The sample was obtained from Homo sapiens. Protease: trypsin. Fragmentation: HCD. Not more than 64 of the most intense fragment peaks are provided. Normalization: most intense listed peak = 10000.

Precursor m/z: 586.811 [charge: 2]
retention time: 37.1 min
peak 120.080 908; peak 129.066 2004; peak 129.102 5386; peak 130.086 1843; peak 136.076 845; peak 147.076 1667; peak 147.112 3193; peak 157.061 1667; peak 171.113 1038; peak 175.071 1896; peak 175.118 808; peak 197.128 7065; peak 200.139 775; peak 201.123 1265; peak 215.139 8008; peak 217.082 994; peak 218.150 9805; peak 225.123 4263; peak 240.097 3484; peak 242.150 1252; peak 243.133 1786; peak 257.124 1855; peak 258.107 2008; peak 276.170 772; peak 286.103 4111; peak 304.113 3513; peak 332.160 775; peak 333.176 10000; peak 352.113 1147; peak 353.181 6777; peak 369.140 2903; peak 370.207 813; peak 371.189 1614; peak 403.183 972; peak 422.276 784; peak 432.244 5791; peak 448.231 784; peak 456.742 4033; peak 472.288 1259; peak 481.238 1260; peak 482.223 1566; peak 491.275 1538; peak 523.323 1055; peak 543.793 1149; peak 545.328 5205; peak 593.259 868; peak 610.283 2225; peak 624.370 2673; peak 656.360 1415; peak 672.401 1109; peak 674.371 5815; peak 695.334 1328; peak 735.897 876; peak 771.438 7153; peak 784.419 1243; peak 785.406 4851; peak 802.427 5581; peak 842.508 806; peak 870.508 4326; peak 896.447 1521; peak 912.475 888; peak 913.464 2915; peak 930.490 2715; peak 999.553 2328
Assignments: {"y1": 147.11, "y2": 218.15, "y3": 333.18, "y4": 432.24, "y5": 545.33, "y6": 674.37, "y7": 802.43, "y8": 930.49, "b2": 243.13, "b3": 371.19, "y1-H2O": 129.10, "y1-NH3": 130.09, "y2-H2O": 200.14, "y2-NH3": 201.12, "y6-H2O": 656.36, "y7-H2O": 784.42, "y7-NH3": 785.41, "y8-H2O": 912.48, "y8-NH3": 913.46, "y8-H2O++": 456.74, "b2-H2O": 225.12, "b3-H2O": 353.18, "b4-H2O": 481.24, "b4-NH3": 482.22, "b5-H2O": 610.28, "a2": 215.14, "int. LQ": 242.15, "int. QQ": 257.12, "int. QQ[+0.9840]": 258.11, "int. LQQ": 370.21}
Candidate: ELQQQ[+0.9840]LVDAK
Conf.: 0.99
Other contenders: none
Modified residues: deamidation on Q5; Monoisotopic mass: 1171.6085 Da; Share of listed intensity explained: 62%; Taxon: Homo sapiens